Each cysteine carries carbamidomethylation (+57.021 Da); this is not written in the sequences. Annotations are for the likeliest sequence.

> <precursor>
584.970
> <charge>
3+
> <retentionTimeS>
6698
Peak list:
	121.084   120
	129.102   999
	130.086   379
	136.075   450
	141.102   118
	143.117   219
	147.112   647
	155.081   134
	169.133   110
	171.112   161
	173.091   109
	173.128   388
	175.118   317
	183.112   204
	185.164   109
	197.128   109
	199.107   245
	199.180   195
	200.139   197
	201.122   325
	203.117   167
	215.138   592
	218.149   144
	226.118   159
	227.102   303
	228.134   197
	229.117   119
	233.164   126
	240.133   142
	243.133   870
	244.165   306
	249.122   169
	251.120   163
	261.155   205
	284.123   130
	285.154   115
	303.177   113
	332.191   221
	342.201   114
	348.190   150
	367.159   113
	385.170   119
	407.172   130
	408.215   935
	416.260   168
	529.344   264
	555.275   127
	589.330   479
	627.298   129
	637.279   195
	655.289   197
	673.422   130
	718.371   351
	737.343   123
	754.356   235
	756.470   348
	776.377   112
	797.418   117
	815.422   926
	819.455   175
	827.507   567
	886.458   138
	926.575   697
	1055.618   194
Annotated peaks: 147.112 y1 +K; 261.155 y2 +N; 332.191 y3 +A; 589.330 y6 +GTV; 718.371 y7 +E; 815.422 y8 +P; 408.215 y8++; 886.458 y9 +A; 407.172 b3 +FMQ; 655.289 b5 +TF; 754.356 b6 +V; 129.102 y1-H2O; 130.086 y1-NH3; 797.418 y8-H2O; 637.279 b5-H2O; 251.120 a2; 627.298 a5; 284.123 PEG internal; 285.154 VAN internal; 348.190 TFV internal; 385.170 PEGT internal; 555.275 PEGTVA internal
Candidate: FMQTFVLAPEGTVANK - confident
Mods: none | Elemental formula: C80H125N19O23S | Monoisotopic mass: 1751.8916 Da | Intensity explained: 42% | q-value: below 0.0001 | Protein's organism: Sparus aurata | Order taken from the database: F1-Q3, T4-F5, G11-V13
Probable co-eluting peptide: IEVANLLLQR [z=2] - 175.118 y1; 243.133 b2; 303.177 y2; 342.201 b3; 416.260 y3; 529.344 y4; 756.470 y6; 827.507 y7; 926.575 y8; 1055.618 y9

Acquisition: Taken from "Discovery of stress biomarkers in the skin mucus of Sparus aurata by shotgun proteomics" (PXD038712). Taxon: Sparus aurata. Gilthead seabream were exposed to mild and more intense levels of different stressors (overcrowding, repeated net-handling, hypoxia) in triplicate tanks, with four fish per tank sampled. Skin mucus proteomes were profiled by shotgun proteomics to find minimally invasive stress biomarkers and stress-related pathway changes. Sample details: material: skin mucus; treatment: hypoxia. Protease used: trypsin. The mass spectrometer was Q Exactive.